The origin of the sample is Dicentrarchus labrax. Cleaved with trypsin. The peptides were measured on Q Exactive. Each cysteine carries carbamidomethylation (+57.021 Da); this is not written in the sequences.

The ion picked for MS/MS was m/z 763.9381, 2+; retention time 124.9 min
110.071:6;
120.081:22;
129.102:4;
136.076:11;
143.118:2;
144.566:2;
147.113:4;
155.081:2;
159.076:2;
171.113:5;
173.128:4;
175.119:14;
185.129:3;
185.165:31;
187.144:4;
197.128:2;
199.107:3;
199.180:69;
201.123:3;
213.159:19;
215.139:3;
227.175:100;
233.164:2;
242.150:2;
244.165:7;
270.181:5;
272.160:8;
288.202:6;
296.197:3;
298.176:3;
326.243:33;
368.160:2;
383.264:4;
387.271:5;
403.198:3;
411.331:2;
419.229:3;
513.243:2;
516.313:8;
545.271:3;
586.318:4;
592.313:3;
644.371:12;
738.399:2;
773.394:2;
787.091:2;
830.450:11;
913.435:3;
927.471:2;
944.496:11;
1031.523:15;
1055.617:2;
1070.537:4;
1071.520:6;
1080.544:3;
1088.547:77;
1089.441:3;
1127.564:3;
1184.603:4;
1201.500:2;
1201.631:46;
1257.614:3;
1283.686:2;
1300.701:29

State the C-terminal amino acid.
Arginine (R).

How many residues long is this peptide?
13 residues in total.

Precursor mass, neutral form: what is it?
Subtract 1.00728 from the m/z and multiply the result by 2: 1525.862 Da.

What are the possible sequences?
  IIVLGSNWQEVLR [99%]

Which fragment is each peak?
143.118 internal-LG-CO, 171.113 internal-LG, 175.119 y1, 185.165 internal-IV-CO, 199.180 a2, 213.159 internal-IV, 227.175 b2, 270.181 internal-VLG, 288.202 y2, 326.243 b3, 383.264 internal-IVLG, 387.271 y3, 516.313 y4, 592.313 y10-H2O++, 644.371 y5, 830.450 y6, 927.471 y7-NH3, 944.496 y7, 1031.523 y8, 1070.537 y9-H2O, 1071.520 y9-NH3, 1088.547 y9, 1184.603 y10-NH3, 1201.631 y10, 1300.701 y11

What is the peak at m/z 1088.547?
mz=1088.547; ion=y9; description=the last 9 residues (GSNWQEVLR), charge 1+

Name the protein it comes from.
SEC14-like protein 2 (sec14l7, A0A8C4DZT9), residues 218 to 230.

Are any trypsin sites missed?
None.